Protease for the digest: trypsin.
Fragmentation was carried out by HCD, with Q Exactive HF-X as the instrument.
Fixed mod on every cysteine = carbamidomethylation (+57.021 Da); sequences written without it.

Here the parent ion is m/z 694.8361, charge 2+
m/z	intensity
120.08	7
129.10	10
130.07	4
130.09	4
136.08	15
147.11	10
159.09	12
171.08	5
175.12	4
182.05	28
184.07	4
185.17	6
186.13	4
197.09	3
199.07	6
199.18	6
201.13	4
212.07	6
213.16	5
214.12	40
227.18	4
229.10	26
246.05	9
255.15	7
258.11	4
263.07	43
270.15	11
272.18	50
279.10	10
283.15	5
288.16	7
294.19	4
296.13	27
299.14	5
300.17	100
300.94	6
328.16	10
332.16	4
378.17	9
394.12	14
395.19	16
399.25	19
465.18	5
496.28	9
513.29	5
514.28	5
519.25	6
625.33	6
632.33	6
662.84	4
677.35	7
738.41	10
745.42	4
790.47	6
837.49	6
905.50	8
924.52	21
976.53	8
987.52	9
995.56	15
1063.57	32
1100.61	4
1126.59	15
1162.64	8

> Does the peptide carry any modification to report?
Yes, specifically oxidation on M2.

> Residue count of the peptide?
12 residues long.

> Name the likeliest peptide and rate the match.
DM[Oxidation]MASVLETTFK, 99%

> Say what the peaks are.
- b2, 263.07
- y8, 924.52
- y10, 1126.59
- y9, 995.56
- b3, 394.12
- y6, 738.41
- y1, 147.11
- y1-18, 129.10
- F immonium, 120.08
- y7, 837.49
- b2-64, 199.07
- y5, 625.33
- y2, 294.19
- prec-64(2+), 662.84
- y1-17, 130.09
Probably mixed in: SSLLNQLIQEDK, 2+, precursor 694.39. Ions: b3 288.16, y4 519.25, y5 632.33, y6 745.42, y8 987.52, y9 1100.61